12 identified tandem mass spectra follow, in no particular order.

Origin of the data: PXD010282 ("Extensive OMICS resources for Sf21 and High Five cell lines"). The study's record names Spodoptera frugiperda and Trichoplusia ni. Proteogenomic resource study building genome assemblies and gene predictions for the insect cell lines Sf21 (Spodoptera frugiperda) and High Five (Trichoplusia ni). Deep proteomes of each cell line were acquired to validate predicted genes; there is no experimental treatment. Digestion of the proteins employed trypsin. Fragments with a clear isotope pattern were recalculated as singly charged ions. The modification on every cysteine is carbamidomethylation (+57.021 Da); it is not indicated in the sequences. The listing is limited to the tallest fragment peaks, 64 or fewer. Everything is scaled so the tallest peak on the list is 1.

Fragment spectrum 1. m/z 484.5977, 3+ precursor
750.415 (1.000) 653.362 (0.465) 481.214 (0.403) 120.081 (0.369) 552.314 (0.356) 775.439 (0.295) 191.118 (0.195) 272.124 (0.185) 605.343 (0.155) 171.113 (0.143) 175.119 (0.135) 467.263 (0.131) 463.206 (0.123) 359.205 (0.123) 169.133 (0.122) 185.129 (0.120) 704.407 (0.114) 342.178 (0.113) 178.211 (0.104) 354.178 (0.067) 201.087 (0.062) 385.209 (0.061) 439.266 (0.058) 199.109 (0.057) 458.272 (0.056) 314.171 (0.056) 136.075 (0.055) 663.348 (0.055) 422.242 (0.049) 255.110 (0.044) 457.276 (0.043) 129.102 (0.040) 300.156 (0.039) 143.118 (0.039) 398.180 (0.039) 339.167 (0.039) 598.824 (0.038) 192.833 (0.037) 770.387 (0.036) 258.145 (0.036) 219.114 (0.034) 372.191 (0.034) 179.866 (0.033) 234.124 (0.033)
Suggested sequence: HAGSQPVAVFVPSR (secure, 99%)
Assigned peaks:
750.415 (1.000)(n/a) 653.362 (0.465)(n/a) 481.214 (0.403)(b5) 120.081 (0.369)(immonium F) 552.314 (0.356)(n/a) 775.439 (0.295)(y7) 191.118 (0.195)(n/a) 272.124 (0.185)(n/a) 605.343 (0.155)(y5) 171.113 (0.143)(n/a) 175.119 (0.135)(y1) 467.263 (0.131)(n/a) 463.206 (0.123)(b5-H2O) 359.205 (0.123)(y3) 169.133 (0.122)(n/a) 185.129 (0.120)(n/a) 704.407 (0.114)(y6) 342.178 (0.113)(y3-NH3) 178.211 (0.104)(n/a) 354.178 (0.067)(n/a) 201.087 (0.062)(n/a) 385.209 (0.061)(n/a) 439.266 (0.058)(n/a) 199.109 (0.057)(n/a) 458.272 (0.056)(y4) 314.171 (0.056)(n/a) 136.075 (0.055)(n/a) 663.348 (0.055)(n/a) 422.242 (0.049)(n/a) 255.110 (0.044)(n/a) 457.276 (0.043)(n/a) 129.102 (0.040)(n/a) 300.156 (0.039)(n/a) 143.118 (0.039)(n/a) 398.180 (0.039)(n/a) 339.167 (0.039)(b7 2+) 598.824 (0.038)(n/a) 192.833 (0.037)(n/a) 770.387 (0.036)(n/a) 258.145 (0.036)(n/a) 219.114 (0.034)(n/a) 372.191 (0.034)(n/a) 179.866 (0.033)(n/a) 234.124 (0.033)(n/a)

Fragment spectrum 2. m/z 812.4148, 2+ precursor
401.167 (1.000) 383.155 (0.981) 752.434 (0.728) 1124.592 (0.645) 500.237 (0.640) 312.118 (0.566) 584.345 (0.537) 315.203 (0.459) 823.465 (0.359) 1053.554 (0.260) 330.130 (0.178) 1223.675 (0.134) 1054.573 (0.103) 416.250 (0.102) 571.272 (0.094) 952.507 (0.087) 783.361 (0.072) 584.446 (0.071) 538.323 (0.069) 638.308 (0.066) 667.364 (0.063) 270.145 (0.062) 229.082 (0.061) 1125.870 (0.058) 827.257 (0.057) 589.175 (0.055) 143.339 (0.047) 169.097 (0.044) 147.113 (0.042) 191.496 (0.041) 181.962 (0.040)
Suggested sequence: [Acetyl]-ADTAVATEAPAPATPAK (secure, 99%)
Assigned peaks:
401.167 (1.000)(b4) 383.155 (0.981)(b4-H2O) 752.434 (0.728)(y8) 1124.592 (0.645)(y12) 500.237 (0.640)(b5) 312.118 (0.566)(b3-H2O) 584.345 (0.537)(y6) 315.203 (0.459)(y3) 823.465 (0.359)(y9) 1053.554 (0.260)(y11) 330.130 (0.178)(b3) 1223.675 (0.134)(y13) 1054.573 (0.103)(n/a) 416.250 (0.102)(y4) 571.272 (0.094)(b6) 952.507 (0.087)(y10) 783.361 (0.072)(b8-H2O) 584.446 (0.071)(n/a) 538.323 (0.069)(n/a) 638.308 (0.066)(n/a) 667.364 (0.063)(n/a) 270.145 (0.062)(internal PAT) 229.082 (0.061)(b2) 1125.870 (0.058)(n/a) 827.257 (0.057)(n/a) 589.175 (0.055)(n/a) 143.339 (0.047)(n/a) 169.097 (0.044)(internal AP) 147.113 (0.042)(y1) 191.496 (0.041)(n/a) 181.962 (0.040)(n/a)

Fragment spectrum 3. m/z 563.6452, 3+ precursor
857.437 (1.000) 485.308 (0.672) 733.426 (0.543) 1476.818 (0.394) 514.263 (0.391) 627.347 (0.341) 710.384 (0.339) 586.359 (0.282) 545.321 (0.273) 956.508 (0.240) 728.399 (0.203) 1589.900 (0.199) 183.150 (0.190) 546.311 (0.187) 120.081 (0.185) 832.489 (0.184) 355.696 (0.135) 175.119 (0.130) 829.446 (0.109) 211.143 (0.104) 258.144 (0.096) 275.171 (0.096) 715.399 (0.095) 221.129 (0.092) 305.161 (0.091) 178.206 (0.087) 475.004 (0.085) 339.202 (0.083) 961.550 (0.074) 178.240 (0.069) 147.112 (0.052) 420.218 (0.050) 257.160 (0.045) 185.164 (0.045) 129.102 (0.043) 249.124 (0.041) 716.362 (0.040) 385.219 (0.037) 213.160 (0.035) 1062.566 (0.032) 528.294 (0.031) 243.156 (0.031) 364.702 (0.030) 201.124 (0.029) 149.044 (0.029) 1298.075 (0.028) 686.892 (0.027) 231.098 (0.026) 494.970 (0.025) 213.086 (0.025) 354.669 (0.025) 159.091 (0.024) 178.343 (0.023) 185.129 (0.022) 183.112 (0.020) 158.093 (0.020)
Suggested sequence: RDLELTEVFTPLQK (secure, 99%)
Assigned peaks:
857.437 (1.000)(b7) 485.308 (0.672)(y4) 733.426 (0.543)(y6) 1476.818 (0.394)(n/a) 514.263 (0.391)(b4) 627.347 (0.341)(b5) 710.384 (0.339)(b6-H2O) 586.359 (0.282)(y5) 545.321 (0.273)(n/a) 956.508 (0.240)(b8) 728.399 (0.203)(b6) 1589.900 (0.199)(n/a) 183.150 (0.190)(internal PL-CO) 546.311 (0.187)(n/a) 120.081 (0.185)(immonium F) 832.489 (0.184)(y7) 355.696 (0.135)(b6-H2O 2+) 175.119 (0.130)(n/a) 829.446 (0.109)(a7) 211.143 (0.104)(internal PL) 258.144 (0.096)(y2-NH3) 275.171 (0.096)(y2) 715.399 (0.095)(n/a) 221.129 (0.092)(n/a) 305.161 (0.091)(n/a) 178.206 (0.087)(n/a) 475.004 (0.085)(n/a) 339.202 (0.083)(internal PLQ) 961.550 (0.074)(y8) 178.240 (0.069)(n/a) 147.112 (0.052)(y1) 420.218 (0.050)(b7-H2O 2+) 257.160 (0.045)(y2-H2O) 185.164 (0.045)(n/a) 129.102 (0.043)(y1-H2O) 249.124 (0.041)(b4-NH3 2+) 716.362 (0.040)(n/a) 385.219 (0.037)(b3) 213.160 (0.035)(n/a) 1062.566 (0.032)(y9) 528.294 (0.031)(n/a) 243.156 (0.031)(y4 2+) 364.702 (0.030)(b6 2+) 201.124 (0.029)(n/a) 149.044 (0.029)(n/a) 1298.075 (0.028)(n/a) 686.892 (0.027)(n/a) 231.098 (0.026)(internal TE) 494.970 (0.025)(n/a) 213.086 (0.025)(internal TE-H2O) 354.669 (0.025)(n/a) 159.091 (0.024)(n/a) 178.343 (0.023)(n/a) 185.129 (0.022)(n/a) 183.112 (0.020)(n/a) 158.093 (0.020)(n/a)

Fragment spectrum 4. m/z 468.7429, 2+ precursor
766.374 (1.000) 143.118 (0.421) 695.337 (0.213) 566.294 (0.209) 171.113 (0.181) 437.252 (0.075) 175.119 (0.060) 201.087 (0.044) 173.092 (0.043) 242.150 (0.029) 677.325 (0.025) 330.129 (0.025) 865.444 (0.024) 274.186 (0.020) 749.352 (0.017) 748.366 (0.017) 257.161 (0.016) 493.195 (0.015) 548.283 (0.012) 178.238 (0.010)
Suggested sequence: AVAEEYVR (secure, 99%)
Assigned peaks:
766.374 (1.000)(y6) 143.118 (0.421)(a2) 695.337 (0.213)(y5) 566.294 (0.209)(y4) 171.113 (0.181)(b2) 437.252 (0.075)(y3) 175.119 (0.060)(y1) 201.087 (0.044)(internal AE) 173.092 (0.043)(internal AE-CO) 242.150 (0.029)(b3) 677.325 (0.025)(y5-H2O) 330.129 (0.025)(internal AEE) 865.444 (0.024)(y7) 274.186 (0.020)(y2) 749.352 (0.017)(y6-NH3) 748.366 (0.017)(y6-H2O) 257.161 (0.016)(y2-NH3) 493.195 (0.015)(internal AEEY) 548.283 (0.012)(y4-H2O) 178.238 (0.010)(n/a)

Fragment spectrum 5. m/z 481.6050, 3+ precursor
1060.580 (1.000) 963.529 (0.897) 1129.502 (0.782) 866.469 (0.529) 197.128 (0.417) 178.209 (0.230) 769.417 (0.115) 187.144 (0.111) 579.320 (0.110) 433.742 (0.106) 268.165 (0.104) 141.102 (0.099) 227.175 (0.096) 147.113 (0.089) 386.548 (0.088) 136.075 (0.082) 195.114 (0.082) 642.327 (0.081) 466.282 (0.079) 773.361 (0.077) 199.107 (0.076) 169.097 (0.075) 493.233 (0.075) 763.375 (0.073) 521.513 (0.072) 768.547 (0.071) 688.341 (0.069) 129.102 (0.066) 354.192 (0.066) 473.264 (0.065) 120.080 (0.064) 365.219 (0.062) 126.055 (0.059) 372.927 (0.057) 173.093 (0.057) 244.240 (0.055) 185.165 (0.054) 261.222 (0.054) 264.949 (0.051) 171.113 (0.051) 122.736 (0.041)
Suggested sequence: LTAPPPPPHTSSLK (probable, 90%)
Assigned peaks:
1060.580 (1.000)(y10) 963.529 (0.897)(y9) 1129.502 (0.782)(n/a) 866.469 (0.529)(y8) 197.128 (0.417)(b2-H2O) 178.209 (0.230)(n/a) 769.417 (0.115)(y7) 187.144 (0.111)(a2) 579.320 (0.110)(y11 2+) 433.742 (0.106)(y8 2+) 268.165 (0.104)(b3-H2O) 141.102 (0.099)(internal AP-CO) 227.175 (0.096)(n/a) 147.113 (0.089)(y1) 386.548 (0.088)(y11 3+) 136.075 (0.082)(n/a) 195.114 (0.082)(internal PP) 642.327 (0.081)(n/a) 466.282 (0.079)(n/a) 773.361 (0.077)(n/a) 199.107 (0.076)(n/a) 169.097 (0.075)(internal AP) 493.233 (0.075)(n/a) 763.375 (0.073)(n/a) 521.513 (0.072)(n/a) 768.547 (0.071)(n/a) 688.341 (0.069)(n/a) 129.102 (0.066)(y1-H2O) 354.192 (0.066)(n/a) 473.264 (0.065)(y9-H2O 2+) 120.080 (0.064)(n/a) 365.219 (0.062)(b4-H2O) 126.055 (0.059)(n/a) 372.927 (0.057)(n/a) 173.093 (0.057)(internal TA) 244.240 (0.055)(n/a) 185.165 (0.054)(n/a) 261.222 (0.054)(n/a) 264.949 (0.051)(n/a) 171.113 (0.051)(n/a) 122.736 (0.041)(n/a)

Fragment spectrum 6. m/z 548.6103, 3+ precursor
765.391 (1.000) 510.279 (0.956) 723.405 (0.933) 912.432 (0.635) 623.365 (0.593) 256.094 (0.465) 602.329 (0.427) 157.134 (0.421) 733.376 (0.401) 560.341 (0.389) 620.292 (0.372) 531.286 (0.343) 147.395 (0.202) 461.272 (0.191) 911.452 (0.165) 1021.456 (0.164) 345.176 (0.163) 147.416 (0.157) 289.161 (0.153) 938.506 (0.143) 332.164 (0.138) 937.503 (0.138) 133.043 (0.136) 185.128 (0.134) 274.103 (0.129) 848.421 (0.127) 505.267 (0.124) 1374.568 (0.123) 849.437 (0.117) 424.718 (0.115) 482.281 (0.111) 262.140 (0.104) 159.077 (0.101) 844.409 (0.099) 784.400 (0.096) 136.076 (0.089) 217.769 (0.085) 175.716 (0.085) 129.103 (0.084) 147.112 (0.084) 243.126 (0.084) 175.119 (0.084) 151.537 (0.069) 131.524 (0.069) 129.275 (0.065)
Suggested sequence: ARPNAICQIDAATDK (secure, 99%)
Assigned peaks:
765.391 (1.000)(b7-H2O) 510.279 (0.956)(b5) 723.405 (0.933)(n/a) 912.432 (0.635)(n/a) 623.365 (0.593)(b6) 256.094 (0.465)(n/a) 602.329 (0.427)(n/a) 157.134 (0.421)(n/a) 733.376 (0.401)(y7) 560.341 (0.389)(n/a) 620.292 (0.372)(y6) 531.286 (0.343)(n/a) 147.395 (0.202)(n/a) 461.272 (0.191)(n/a) 911.452 (0.165)(b8) 1021.456 (0.164)(y9) 345.176 (0.163)(y3-H2O) 147.416 (0.157)(n/a) 289.161 (0.153)(n/a) 938.506 (0.143)(n/a) 332.164 (0.138)(n/a) 937.503 (0.138)(n/a) 133.043 (0.136)(immonium C(cam)) 185.128 (0.134)(n/a) 274.103 (0.129)(n/a) 848.421 (0.127)(n/a) 505.267 (0.124)(y5) 1374.568 (0.123)(n/a) 849.437 (0.117)(n/a) 424.718 (0.115)(n/a) 482.281 (0.111)(a5) 262.140 (0.104)(y2) 159.077 (0.101)(n/a) 844.409 (0.099)(y8-NH3) 784.400 (0.096)(n/a) 136.076 (0.089)(n/a) 217.769 (0.085)(n/a) 175.716 (0.085)(n/a) 129.103 (0.084)(y1-H2O) 147.112 (0.084)(y1) 243.126 (0.084)(n/a) 175.119 (0.084)(n/a) 151.537 (0.069)(n/a) 131.524 (0.069)(n/a) 129.275 (0.065)(n/a)

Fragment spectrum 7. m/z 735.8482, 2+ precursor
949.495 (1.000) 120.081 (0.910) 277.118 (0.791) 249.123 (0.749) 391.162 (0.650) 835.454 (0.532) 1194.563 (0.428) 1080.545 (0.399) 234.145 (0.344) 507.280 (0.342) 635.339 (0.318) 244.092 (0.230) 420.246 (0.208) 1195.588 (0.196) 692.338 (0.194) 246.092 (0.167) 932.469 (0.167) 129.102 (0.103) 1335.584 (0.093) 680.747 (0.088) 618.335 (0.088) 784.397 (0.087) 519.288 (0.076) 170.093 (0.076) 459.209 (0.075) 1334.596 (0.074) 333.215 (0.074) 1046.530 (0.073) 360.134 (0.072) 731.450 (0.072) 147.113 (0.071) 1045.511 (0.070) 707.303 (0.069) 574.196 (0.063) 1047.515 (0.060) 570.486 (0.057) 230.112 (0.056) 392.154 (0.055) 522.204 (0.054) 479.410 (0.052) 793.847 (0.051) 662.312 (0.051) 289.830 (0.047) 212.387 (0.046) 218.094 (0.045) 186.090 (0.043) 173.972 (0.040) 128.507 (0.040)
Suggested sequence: FENMNVTQSSVSK (secure, 99%)
Assigned peaks:
949.495 (1.000)(y9) 120.081 (0.910)(immonium F) 277.118 (0.791)(b2) 249.123 (0.749)(a2) 391.162 (0.650)(b3) 835.454 (0.532)(y8) 1194.563 (0.428)(n/a) 1080.545 (0.399)(y10) 234.145 (0.344)(y2) 507.280 (0.342)(y5) 635.339 (0.318)(y6) 244.092 (0.230)(internal EN) 420.246 (0.208)(y4) 1195.588 (0.196)(n/a) 692.338 (0.194)(n/a) 246.092 (0.167)(internal NM) 932.469 (0.167)(y9-NH3) 129.102 (0.103)(y1-H2O) 1335.584 (0.093)(n/a) 680.747 (0.088)(n/a) 618.335 (0.088)(n/a) 784.397 (0.087)(n/a) 519.288 (0.076)(n/a) 170.093 (0.076)(n/a) 459.209 (0.075)(n/a) 1334.596 (0.074)(n/a) 333.215 (0.074)(y3) 1046.530 (0.073)(n/a) 360.134 (0.072)(internal NMN) 731.450 (0.072)(n/a) 147.113 (0.071)(y1) 1045.511 (0.070)(n/a) 707.303 (0.069)(n/a) 574.196 (0.063)(n/a) 1047.515 (0.060)(n/a) 570.486 (0.057)(n/a) 230.112 (0.056)(internal TQ) 392.154 (0.055)(n/a) 522.204 (0.054)(b4) 479.410 (0.052)(n/a) 793.847 (0.051)(n/a) 662.312 (0.051)(y12 2+) 289.830 (0.047)(n/a) 212.387 (0.046)(n/a) 218.094 (0.045)(internal NM-CO) 186.090 (0.043)(n/a) 173.972 (0.040)(n/a) 128.507 (0.040)(n/a)

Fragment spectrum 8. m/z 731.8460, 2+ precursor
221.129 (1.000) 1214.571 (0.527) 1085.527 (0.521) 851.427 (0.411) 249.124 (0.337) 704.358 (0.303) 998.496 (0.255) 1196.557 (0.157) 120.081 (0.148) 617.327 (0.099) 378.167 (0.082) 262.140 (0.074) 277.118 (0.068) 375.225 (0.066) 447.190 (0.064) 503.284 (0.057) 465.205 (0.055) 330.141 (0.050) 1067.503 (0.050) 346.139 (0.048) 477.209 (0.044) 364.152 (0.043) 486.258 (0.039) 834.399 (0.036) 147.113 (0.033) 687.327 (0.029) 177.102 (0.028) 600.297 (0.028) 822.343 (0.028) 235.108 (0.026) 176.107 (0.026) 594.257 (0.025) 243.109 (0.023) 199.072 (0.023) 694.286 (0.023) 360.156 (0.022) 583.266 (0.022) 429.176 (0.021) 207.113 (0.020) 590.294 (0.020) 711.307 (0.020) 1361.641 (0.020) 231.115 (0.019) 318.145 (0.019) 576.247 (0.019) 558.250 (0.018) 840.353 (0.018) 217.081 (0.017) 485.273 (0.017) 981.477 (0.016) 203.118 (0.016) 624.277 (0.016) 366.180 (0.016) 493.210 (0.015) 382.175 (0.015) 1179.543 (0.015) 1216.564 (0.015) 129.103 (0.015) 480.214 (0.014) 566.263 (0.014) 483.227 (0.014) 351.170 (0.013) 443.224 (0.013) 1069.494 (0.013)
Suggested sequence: TFESFFSNQLDK (secure, 99%)
Assigned peaks:
221.129 (1.000)(a2) 1214.571 (0.527)(y10) 1085.527 (0.521)(y9) 851.427 (0.411)(y7) 249.124 (0.337)(b2) 704.358 (0.303)(y6) 998.496 (0.255)(y8) 1196.557 (0.157)(y10-H2O) 120.081 (0.148)(immonium F) 617.327 (0.099)(y5) 378.167 (0.082)(b3) 262.140 (0.074)(y2) 277.118 (0.068)(internal FE) 375.225 (0.066)(y3) 447.190 (0.064)(b4-H2O) 503.284 (0.057)(y4) 465.205 (0.055)(n/a) 330.141 (0.050)(internal SNQ) 1067.503 (0.050)(n/a) 346.139 (0.048)(internal FES-H2O) 477.209 (0.044)(internal FSNQ) 364.152 (0.043)(internal FES) 486.258 (0.039)(y4-NH3) 834.399 (0.036)(y7-NH3) 147.113 (0.033)(y1) 687.327 (0.029)(y6-NH3) 177.102 (0.028)(n/a) 600.297 (0.028)(y5-NH3) 822.343 (0.028)(n/a) 235.108 (0.026)(internal SF) 176.107 (0.026)(n/a) 594.257 (0.025)(b5-H2O) 243.109 (0.023)(internal NQ) 199.072 (0.023)(internal ES-H2O) 694.286 (0.023)(n/a) 360.156 (0.022)(b3-H2O) 583.266 (0.022)(n/a) 429.176 (0.021)(n/a) 207.113 (0.020)(internal SF-CO) 590.294 (0.020)(n/a) 711.307 (0.020)(n/a) 1361.641 (0.020)(y11) 231.115 (0.019)(b2-H2O) 318.145 (0.019)(n/a) 576.247 (0.019)(n/a) 558.250 (0.018)(n/a) 840.353 (0.018)(n/a) 217.081 (0.017)(internal ES) 485.273 (0.017)(y4-H2O) 981.477 (0.016)(y8-NH3) 203.118 (0.016)(n/a) 624.277 (0.016)(n/a) 366.180 (0.016)(n/a) 493.210 (0.015)(n/a) 382.175 (0.015)(internal SFF) 1179.543 (0.015)(n/a) 1216.564 (0.015)(n/a) 129.103 (0.015)(y1-H2O) 480.214 (0.014)(n/a) 566.263 (0.014)(n/a) 483.227 (0.014)(n/a) 351.170 (0.013)(n/a) 443.224 (0.013)(internal SNQL) 1069.494 (0.013)(n/a)

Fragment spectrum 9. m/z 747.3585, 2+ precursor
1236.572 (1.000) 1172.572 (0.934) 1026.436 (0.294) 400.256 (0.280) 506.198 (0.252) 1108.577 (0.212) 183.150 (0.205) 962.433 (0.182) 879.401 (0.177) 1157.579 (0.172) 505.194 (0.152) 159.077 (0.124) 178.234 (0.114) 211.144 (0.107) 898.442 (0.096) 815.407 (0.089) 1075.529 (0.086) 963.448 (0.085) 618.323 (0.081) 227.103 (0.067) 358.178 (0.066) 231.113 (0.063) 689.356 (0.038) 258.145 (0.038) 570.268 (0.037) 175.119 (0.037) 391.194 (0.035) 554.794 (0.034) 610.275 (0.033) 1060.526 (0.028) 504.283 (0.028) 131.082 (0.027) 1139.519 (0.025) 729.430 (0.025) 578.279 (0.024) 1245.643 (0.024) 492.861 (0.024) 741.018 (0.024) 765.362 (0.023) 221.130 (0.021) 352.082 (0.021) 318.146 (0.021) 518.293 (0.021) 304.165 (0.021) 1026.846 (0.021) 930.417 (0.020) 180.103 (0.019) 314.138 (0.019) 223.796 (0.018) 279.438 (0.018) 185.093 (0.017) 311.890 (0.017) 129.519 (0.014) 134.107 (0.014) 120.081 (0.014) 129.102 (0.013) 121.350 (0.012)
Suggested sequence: SAVPIM[Oxidation]NM[Oxidation]NLSER (secure, 99%)
Assigned peaks:
1236.572 (1.000)(y10) 1172.572 (0.934)(y10-CH4SO) 1026.436 (0.294)(y8) 400.256 (0.280)(n/a) 506.198 (0.252)(n/a) 1108.577 (0.212)(n/a) 183.150 (0.205)(n/a) 962.433 (0.182)(y8-CH4SO) 879.401 (0.177)(y7) 1157.579 (0.172)(n/a) 505.194 (0.152)(n/a) 159.077 (0.124)(b2) 178.234 (0.114)(n/a) 211.144 (0.107)(n/a) 898.442 (0.096)(n/a) 815.407 (0.089)(y7-CH4SO) 1075.529 (0.086)(y9-CH4SO) 963.448 (0.085)(n/a) 618.323 (0.081)(y5) 227.103 (0.067)(n/a) 358.178 (0.066)(internal PIM[Oxidation]) 231.113 (0.063)(n/a) 689.356 (0.038)(n/a) 258.145 (0.038)(b3) 570.268 (0.037)(y9 2+) 175.119 (0.037)(y1) 391.194 (0.035)(y3) 554.794 (0.034)(n/a) 610.275 (0.033)(y10-NH3 2+) 1060.526 (0.028)(n/a) 504.283 (0.028)(y4) 131.082 (0.027)(a2) 1139.519 (0.025)(y9) 729.430 (0.025)(n/a) 578.279 (0.024)(n/a) 1245.643 (0.024)(n/a) 492.861 (0.024)(n/a) 741.018 (0.024)(n/a) 765.362 (0.023)(y6) 221.130 (0.021)(n/a) 352.082 (0.021)(n/a) 318.146 (0.021)(n/a) 518.293 (0.021)(n/a) 304.165 (0.021)(y2) 1026.846 (0.021)(n/a) 930.417 (0.020)(n/a) 180.103 (0.019)(n/a) 314.138 (0.019)(n/a) 223.796 (0.018)(n/a) 279.438 (0.018)(n/a) 185.093 (0.017)(n/a) 311.890 (0.017)(n/a) 129.519 (0.014)(n/a) 134.107 (0.014)(n/a) 120.081 (0.014)(n/a) 129.102 (0.013)(n/a) 121.350 (0.012)(n/a)

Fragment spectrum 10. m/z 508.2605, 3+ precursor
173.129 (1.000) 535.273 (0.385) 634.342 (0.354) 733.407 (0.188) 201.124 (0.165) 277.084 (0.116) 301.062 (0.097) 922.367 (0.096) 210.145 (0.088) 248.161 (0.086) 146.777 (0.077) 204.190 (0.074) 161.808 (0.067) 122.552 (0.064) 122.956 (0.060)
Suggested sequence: SLEALEM[Oxidation]VVSEATK (probable, 90%)
Assigned peaks:
173.129 (1.000)(a2) 535.273 (0.385)(y5) 634.342 (0.354)(y6) 733.407 (0.188)(y7) 201.124 (0.165)(b2) 277.084 (0.116)(internal EM[Oxidation]) 301.062 (0.097)(n/a) 922.367 (0.096)(n/a) 210.145 (0.088)(n/a) 248.161 (0.086)(y2) 146.777 (0.077)(n/a) 204.190 (0.074)(n/a) 161.808 (0.067)(n/a) 122.552 (0.064)(n/a) 122.956 (0.060)(n/a)

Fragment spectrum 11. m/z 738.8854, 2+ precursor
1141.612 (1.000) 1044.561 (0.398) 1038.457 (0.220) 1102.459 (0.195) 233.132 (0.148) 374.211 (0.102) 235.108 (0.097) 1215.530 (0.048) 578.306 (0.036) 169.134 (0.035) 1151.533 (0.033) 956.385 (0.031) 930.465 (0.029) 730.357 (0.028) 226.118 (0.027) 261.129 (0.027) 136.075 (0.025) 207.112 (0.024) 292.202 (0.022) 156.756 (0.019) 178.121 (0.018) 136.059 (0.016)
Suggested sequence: YATPPQQIAAFNR (probable, 90%)
Assigned peaks:
1141.612 (1.000)(y10) 1044.561 (0.398)(y9) 1038.457 (0.220)(n/a) 1102.459 (0.195)(n/a) 233.132 (0.148)(n/a) 374.211 (0.102)(n/a) 235.108 (0.097)(b2) 1215.530 (0.048)(n/a) 578.306 (0.036)(y5) 169.134 (0.035)(n/a) 1151.533 (0.033)(n/a) 956.385 (0.031)(n/a) 930.465 (0.029)(y8-NH3) 730.357 (0.028)(precursor-NH3 2+) 226.118 (0.027)(internal PQ) 261.129 (0.027)(n/a) 136.075 (0.025)(immonium Y) 207.112 (0.024)(a2) 292.202 (0.022)(n/a) 156.756 (0.019)(n/a) 178.121 (0.018)(n/a) 136.059 (0.016)(n/a)

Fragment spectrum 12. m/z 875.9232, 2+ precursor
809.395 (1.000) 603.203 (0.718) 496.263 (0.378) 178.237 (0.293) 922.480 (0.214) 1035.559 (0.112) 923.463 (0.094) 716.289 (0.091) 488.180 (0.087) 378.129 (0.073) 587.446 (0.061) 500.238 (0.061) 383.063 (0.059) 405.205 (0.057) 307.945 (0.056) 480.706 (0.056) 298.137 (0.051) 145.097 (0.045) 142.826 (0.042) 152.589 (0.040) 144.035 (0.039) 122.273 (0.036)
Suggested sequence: [Gln->pyro-Glu]-QNFDDLLIPTDHPSR (probable, 90%)
Assigned peaks:
809.395 (1.000)(y7) 603.203 (0.718)(b5) 496.263 (0.378)(y4) 178.237 (0.293)(n/a) 922.480 (0.214)(y8) 1035.559 (0.112)(y9) 923.463 (0.094)(n/a) 716.289 (0.091)(b6) 488.180 (0.087)(b4) 378.129 (0.073)(internal FDD) 587.446 (0.061)(n/a) 500.238 (0.061)(n/a) 383.063 (0.059)(n/a) 405.205 (0.057)(y7 2+) 307.945 (0.056)(n/a) 480.706 (0.056)(n/a) 298.137 (0.051)(n/a) 145.097 (0.045)(n/a) 142.826 (0.042)(n/a) 152.589 (0.040)(n/a) 144.035 (0.039)(n/a) 122.273 (0.036)(n/a)